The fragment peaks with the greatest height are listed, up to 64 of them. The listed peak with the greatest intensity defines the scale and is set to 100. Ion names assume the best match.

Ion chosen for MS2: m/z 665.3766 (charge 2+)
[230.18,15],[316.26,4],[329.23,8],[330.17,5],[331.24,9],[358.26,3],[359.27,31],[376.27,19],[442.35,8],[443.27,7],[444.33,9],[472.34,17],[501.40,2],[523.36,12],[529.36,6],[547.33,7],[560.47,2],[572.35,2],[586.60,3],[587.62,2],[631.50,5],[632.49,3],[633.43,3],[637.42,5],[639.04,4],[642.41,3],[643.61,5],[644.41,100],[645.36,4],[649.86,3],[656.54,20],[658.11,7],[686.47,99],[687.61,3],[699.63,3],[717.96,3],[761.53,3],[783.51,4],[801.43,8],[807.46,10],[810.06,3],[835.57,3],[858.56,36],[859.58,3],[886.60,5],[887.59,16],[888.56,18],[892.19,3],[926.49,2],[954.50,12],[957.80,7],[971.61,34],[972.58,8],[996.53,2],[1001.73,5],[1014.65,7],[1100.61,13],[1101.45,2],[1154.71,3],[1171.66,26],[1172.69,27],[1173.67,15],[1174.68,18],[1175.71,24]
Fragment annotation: 376.27 y1 +K(tmt) | 523.36 y2 +F | 686.47 y3 +Y | 801.43 y4 +D | 858.56 y5 +G | 971.61 y6 +I | 359.27 b1 +(tmt)-E | 472.34 b2 +I | 529.36 b3 +G | 644.41 b4 +D | 807.46 b5 +Y | 954.50 b6 +F | 358.26 y1-H2O | 783.51 y4-H2O | 331.24 a1 | 444.33 a2 | 501.40 a3 | 926.49 a6 | 656.54 prec-H2O++ | 645.36 b4 M+1 | 687.61 y3 M+1 | 859.58 y5 M+1 | 972.58 y6 M+1
Shortlist: {"(tmt)-EIGDYFK(tmt)": 0.99}
Calculated mass: 1328.7382 Da
Explained intensity: 60%
Bonds covered: 6 of 6
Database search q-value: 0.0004
Measured neutral mass: 1328.739 Da
Order not shown by the fragments: none

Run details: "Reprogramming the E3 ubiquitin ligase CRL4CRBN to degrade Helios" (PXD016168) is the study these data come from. The sample analysed here came from Homo sapiens. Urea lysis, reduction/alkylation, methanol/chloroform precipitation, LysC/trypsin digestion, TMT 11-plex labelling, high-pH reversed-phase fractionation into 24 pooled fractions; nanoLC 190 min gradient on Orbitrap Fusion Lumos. Sample details: run type: fraction series; strain: Jurkat; material: cells; health: T-cell acute lymphoblastic leukemia cell line; time: 4 hours; tmt channels: vehicle (DMSO) x3, ALV1 1 µM, ALV2 1 µM; fraction: 10. Proteolysis: trypsin. The instrument in this experiment was Orbitrap Fusion Lumos; ions were fragmented by CID. Fragments were measured at unit resolution, so match them within 0.5 m/z.